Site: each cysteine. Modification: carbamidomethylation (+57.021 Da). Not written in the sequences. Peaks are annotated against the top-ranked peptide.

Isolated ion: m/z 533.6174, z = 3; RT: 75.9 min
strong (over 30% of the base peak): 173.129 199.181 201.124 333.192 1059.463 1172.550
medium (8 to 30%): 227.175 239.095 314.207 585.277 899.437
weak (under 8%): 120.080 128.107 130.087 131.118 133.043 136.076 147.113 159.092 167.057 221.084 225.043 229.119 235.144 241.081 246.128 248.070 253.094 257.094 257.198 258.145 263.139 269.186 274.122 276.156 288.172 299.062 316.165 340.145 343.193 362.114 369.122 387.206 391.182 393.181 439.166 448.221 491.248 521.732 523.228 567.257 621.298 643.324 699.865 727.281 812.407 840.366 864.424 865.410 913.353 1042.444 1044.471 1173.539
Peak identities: 147.113 is y1 | 333.192 is y2 | 448.221 is y3 | 585.277 is y4 | 812.407 is y6 | 899.437 is y7 | 1059.463 is y8 | 1172.550 is y9 | 643.324 is y10^2+ | 699.865 is y11^2+ | 201.124 is b2 | 314.207 is b3 | 130.087 is y1-17 | 316.165 is y2-17 | 1042.444 is y8-17 | 173.129 is a2 | 199.181 is internal II-28 | 227.175 is internal II | 246.128 is internal LC-28 | 248.070 is internal CS | 253.094 is internal HD | 274.122 is internal LC | 362.114 is internal CSN | 387.206 is internal LLC | 133.043 is imm. C(cam) | 159.092 is imm. W
Suggested sequence: SIILLCSNLHDWK
ID confidence: 99%
Close rivals: -
Modifications: only the fixed ones
Explained intensity: 77%
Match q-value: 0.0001
From protein: Merozoite surface protein P92 (PF92, Q8ID66)
Species: Plasmodium falciparum
Residues whose order the peaks leave open: S1-I2, N8-L9

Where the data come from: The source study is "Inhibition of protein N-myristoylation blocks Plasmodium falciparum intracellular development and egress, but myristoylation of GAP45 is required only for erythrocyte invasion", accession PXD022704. The sample analysed here came from Plasmodium falciparum 3D7. Conditions of this sample: strain: 3D7; material: schizont-stage parasites (saponin-lysed infected erythrocytes); treatment: vehicle (DMSO); time: 11 hours labelling, 34 to 45 hours post-invasion; medium: RPMI 1640 with Albumax II; extract: YnMyr-labelled proteins, neutravidin enriched. Cleavage enzyme: trypsin. The instrument in this experiment was Q Exactive.